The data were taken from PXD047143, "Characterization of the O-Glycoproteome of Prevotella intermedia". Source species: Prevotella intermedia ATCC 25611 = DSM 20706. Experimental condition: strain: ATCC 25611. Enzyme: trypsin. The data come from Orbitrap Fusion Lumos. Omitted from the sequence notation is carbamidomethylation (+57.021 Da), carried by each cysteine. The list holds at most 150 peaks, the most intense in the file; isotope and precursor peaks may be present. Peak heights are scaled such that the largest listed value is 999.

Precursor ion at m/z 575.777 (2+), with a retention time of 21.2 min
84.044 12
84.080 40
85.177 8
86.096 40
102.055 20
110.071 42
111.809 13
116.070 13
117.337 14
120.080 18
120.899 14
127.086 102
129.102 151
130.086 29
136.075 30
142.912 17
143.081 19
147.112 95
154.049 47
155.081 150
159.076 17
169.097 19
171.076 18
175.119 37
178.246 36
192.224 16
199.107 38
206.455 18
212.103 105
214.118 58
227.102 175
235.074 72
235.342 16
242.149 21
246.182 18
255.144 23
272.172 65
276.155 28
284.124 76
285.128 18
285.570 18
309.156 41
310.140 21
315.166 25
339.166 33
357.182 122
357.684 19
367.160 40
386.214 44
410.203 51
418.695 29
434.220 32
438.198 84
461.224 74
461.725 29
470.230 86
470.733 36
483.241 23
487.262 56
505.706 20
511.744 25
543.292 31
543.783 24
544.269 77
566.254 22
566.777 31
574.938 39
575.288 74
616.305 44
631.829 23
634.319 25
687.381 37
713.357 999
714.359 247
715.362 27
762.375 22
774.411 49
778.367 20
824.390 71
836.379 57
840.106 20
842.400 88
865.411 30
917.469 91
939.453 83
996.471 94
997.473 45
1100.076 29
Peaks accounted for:
713.357: y6
714.359: y6 iso1
227.102: int(PE)
155.081: b2
357.182: y6^2
212.103: b3
127.086: a2
996.471: y9
842.400: y7
470.230: y8^2
438.198: b5
939.453: y8
284.124: int(GPE)
461.224: y8-H2O^2
824.390: y7-H2O
272.172: y2
487.262: y4
410.203: a5
997.473: y9 iso1
616.305: y5
386.214: y3
309.156: b4
199.107: int(PE-CO)
175.119: y1
470.733: y8^2 iso1
566.777: parent-H2O^2
461.725: y8-H2O^2 iso1
715.362: y6 iso2
255.144: y2-NH3
102.055: imm E
357.684: y6^2 iso1
285.128: int(GPE) iso1
84.044: imm E-H2O
Likeliest peptide: (+26)-AGGPEPETNPR
Match confidence: high, 85%
Close rivals: none
Monoisotopic mass: 1149.5415 Da
Intensity explained: 63%
Bonds covered: 9 of 10
Observed mass: 1149.539 Da